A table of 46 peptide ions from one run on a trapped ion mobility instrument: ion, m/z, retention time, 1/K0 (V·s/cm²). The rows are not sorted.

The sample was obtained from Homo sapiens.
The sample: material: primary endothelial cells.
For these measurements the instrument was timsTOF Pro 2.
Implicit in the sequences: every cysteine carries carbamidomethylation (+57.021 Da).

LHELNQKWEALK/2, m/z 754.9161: 19.2 min, 1/K0 1.049
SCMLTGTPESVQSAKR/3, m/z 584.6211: 15.7 min, 1/K0 0.871
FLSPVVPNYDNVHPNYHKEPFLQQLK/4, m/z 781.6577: 41.8 min, 1/K0 0.997
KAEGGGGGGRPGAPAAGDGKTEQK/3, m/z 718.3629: 5.5 min, 1/K0 0.995
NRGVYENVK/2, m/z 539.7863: 7.3 min, 1/K0 0.890
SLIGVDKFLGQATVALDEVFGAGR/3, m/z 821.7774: 63.6 min, 1/K0 0.955
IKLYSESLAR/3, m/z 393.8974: 19.7 min, 1/K0 0.776
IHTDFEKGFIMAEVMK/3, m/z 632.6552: 43.6 min, 1/K0 0.904
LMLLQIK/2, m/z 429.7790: 41.7 min, 1/K0 0.791
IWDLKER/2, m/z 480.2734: 17.9 min, 1/K0 0.847
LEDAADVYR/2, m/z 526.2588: 14.6 min, 1/K0 0.865
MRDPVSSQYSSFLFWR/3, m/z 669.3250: 52.7 min, 1/K0 0.849
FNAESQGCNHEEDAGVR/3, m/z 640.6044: 8.8 min, 1/K0 0.885
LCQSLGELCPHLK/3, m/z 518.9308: 29.2 min, 1/K0 0.833
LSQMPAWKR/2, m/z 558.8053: 16.3 min, 1/K0 0.904
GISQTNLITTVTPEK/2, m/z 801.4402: 32.7 min, 1/K0 1.054
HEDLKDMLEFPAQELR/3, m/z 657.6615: 47.7 min, 1/K0 0.885
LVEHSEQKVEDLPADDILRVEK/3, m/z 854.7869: 30.6 min, 1/K0 1.067
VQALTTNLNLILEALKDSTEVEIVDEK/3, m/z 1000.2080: 63.0 min, 1/K0 1.189
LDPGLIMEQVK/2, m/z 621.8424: 41.6 min, 1/K0 0.932
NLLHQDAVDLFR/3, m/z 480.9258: 38.8 min, 1/K0 0.770
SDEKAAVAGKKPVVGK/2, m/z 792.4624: 7.0 min, 1/K0 1.124
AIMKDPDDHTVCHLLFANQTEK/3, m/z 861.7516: 31.4 min, 1/K0 0.989
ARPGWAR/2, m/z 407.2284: 7.4 min, 1/K0 0.778
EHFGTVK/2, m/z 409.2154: 7.3 min, 1/K0 0.758
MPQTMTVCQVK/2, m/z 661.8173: 18.8 min, 1/K0 0.979
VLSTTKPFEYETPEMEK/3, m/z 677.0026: 28.4 min, 1/K0 0.909
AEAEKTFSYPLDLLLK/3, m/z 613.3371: 56.5 min, 1/K0 0.791
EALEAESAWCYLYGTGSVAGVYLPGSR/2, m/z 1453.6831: 59.4 min, 1/K0 1.395
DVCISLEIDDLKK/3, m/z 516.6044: 39.8 min, 1/K0 0.818
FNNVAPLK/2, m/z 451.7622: 17.2 min, 1/K0 0.798
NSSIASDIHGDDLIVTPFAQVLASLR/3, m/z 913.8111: 62.5 min, 1/K0 1.013
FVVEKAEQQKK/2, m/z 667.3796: 7.6 min, 1/K0 1.008
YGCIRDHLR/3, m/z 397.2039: 9.3 min, 1/K0 0.706
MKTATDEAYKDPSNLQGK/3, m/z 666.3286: 11.1 min, 1/K0 0.930
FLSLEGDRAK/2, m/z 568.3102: 18.5 min, 1/K0 0.932
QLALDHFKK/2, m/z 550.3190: 14.1 min, 1/K0 0.890
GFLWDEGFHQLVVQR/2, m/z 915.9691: 51.9 min, 1/K0 1.154
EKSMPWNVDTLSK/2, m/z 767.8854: 29.1 min, 1/K0 1.016
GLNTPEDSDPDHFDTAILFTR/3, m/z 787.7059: 47.2 min, 1/K0 0.913
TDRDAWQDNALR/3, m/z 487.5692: 15.5 min, 1/K0 0.783
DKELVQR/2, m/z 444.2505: 10.9 min, 1/K0 0.772
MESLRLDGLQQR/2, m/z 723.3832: 25.8 min, 1/K0 0.997
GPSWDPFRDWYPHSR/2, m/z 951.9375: 45.2 min, 1/K0 1.119
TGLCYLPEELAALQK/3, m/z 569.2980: 53.3 min, 1/K0 0.837
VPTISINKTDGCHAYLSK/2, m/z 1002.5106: 22.1 min, 1/K0 1.192